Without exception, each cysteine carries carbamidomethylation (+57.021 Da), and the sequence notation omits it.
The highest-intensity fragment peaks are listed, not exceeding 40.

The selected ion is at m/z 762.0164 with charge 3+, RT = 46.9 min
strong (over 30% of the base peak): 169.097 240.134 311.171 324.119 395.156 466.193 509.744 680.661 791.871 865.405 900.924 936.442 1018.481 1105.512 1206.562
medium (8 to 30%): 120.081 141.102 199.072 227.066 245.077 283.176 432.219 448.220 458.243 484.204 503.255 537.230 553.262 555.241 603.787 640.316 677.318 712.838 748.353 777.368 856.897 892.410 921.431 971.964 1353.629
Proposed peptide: EDPAAAFSAAFTSPGSHHANGNK (near certain)
Chemical formula: C98H142N30O34
Calculated mass: 2283.0305 Da
Precursor mass error: -1.4 ppm
Matched intensity: 97%
Protein's organism: Homo sapiens
Neutral mass: 2283.027 Da
Stretches of unproven order: E1-D2, G15-S16, N20-K23
Assigned peaks: 432.219 -> y4 | 503.255 -> y5 | 640.316 -> y6 | 777.368 -> y7 | 921.431 -> y9 | 1018.481 -> y10 | 509.744 -> y10++ | 1105.512 -> y11 | 553.262 -> y11++ | 1206.562 -> y12 | 603.787 -> y12++ | 1353.629 -> y13 | 677.318 -> y13++ | 712.838 -> y14++ | 748.353 -> y15++ | 791.871 -> y16++ | 865.405 -> y17++ | 900.924 -> y18++ | 936.442 -> y19++ | 971.964 -> y20++ | 680.661 -> y21+++ | 245.077 -> b2 | 484.204 -> b5 | 555.241 -> b6 | 856.897 -> y17-NH3++ | 892.410 -> y18-NH3++ | 227.066 -> b2-H2O | 324.119 -> b3-H2O | 395.156 -> b4-H2O | 466.193 -> b5-H2O | 537.230 -> b6-H2O | 141.102 -> internal PA-CO | 169.097 -> internal PA | 240.134 -> internal PAA | 311.171 -> internal PAAA | 458.243 -> internal PAAAF | 120.081 -> Imm-F

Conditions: The sample originates from Homo sapiens. The protease here was trypsin. Fragment ions were generated by HCD.